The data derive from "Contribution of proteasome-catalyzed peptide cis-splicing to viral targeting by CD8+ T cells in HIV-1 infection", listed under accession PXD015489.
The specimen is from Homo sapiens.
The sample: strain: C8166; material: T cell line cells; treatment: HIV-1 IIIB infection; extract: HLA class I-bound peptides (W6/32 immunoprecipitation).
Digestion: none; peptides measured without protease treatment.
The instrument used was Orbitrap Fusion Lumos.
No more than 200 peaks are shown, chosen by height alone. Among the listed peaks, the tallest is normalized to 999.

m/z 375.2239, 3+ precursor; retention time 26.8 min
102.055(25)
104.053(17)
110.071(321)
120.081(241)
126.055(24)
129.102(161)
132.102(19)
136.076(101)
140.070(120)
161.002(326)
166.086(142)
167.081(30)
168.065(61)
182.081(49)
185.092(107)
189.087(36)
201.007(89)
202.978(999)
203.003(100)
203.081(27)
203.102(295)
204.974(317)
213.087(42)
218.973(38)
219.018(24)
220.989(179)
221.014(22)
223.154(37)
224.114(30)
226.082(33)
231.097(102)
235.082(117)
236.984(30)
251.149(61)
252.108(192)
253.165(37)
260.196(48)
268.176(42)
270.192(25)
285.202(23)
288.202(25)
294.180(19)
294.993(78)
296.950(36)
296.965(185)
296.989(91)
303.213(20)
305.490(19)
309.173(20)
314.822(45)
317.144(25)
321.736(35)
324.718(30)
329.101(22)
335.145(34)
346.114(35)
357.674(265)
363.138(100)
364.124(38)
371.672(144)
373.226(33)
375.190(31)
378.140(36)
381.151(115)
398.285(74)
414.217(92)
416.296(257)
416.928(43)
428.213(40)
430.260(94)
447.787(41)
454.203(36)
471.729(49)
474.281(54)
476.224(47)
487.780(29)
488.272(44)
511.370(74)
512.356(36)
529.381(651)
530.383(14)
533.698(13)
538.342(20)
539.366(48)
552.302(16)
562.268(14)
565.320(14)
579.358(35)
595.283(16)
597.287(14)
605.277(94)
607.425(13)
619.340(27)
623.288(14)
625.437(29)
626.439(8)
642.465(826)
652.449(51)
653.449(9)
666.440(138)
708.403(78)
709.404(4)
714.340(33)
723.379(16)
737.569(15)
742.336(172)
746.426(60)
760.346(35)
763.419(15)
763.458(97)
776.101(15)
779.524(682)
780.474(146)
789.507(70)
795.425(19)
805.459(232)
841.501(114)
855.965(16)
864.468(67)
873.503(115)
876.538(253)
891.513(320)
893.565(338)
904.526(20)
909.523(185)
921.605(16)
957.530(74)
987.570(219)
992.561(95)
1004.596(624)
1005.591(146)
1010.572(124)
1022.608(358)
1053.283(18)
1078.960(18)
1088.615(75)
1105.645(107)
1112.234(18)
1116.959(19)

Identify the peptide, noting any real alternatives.
TENHLIRKI (high, 99%)

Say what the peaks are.
642.465	y5
779.524	y6
529.381	y4
1004.596	y8-H2O
1022.608	y8
893.565	y7
110.071	immonium H
203.102	a2
416.296	y3
876.538	y7-NH3
1005.591	y8-H2O isotope
381.151	internal-ENH
231.097	b2
363.138	internal-ENH-H2O
992.561	b8
511.370	y4-H2O
398.285	y3-H2O
864.468	b7
260.196	y2
488.272	b8-NH3^2
213.087	b2-H2O
512.356	y4-NH3
321.736	y5^2
487.780	b8-H2O^2
625.437	y5-NH3
317.144	a3
102.055	immonium E
132.102	y1
595.283	b5
530.383	y4 isotope
626.439	y5-NH3 isotope